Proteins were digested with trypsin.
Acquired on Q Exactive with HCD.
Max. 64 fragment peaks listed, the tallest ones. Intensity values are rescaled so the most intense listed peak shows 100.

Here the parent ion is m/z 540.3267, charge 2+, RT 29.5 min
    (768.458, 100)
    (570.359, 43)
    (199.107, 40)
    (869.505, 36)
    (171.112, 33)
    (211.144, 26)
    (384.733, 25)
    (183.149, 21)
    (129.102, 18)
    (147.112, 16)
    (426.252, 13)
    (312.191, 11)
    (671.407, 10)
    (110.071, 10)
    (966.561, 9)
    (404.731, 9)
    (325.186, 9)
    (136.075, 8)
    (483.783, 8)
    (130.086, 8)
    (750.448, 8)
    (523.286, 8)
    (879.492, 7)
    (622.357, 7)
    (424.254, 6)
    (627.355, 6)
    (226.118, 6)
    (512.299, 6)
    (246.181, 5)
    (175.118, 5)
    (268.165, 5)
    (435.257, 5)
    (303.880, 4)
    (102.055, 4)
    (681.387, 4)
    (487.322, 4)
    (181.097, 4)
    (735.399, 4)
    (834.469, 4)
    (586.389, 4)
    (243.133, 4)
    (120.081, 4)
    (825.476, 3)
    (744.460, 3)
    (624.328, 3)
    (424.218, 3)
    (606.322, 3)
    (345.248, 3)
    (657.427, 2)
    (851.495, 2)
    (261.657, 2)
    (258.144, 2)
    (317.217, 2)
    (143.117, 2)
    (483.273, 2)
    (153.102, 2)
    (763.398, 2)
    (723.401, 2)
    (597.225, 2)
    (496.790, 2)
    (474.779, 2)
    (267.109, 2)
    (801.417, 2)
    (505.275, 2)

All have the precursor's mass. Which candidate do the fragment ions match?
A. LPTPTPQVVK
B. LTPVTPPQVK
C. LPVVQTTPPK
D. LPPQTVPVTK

A; LPTPTPQVVK. The b and y ion matches total 15 for A, 9 for B, 6 for C and 6 for D.

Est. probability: 0.99
Matched peaks:
y7	768.458
y5	570.359
PT internal	199.107
y8	869.505
PT-28 internal	171.112
b2	211.144
y7^2	384.733
a2	183.149
y1-18	129.102
y1	147.112
y8-18^2	426.252
b3	312.191
y6	671.407
y9	966.561
PQV internal	325.186
y9^2	483.783
y1-17	130.086
y7-18	750.448
PTPQV internal	523.286
PTPQVV internal	622.357
PQVV internal	424.254
PQ internal	226.118
y2	246.181
y8^2	435.257
PT-18 internal	181.097
b7	735.399
b8	834.469
PTPQ internal	424.218
y3	345.248
y8-18	851.495
y9-18^2	474.779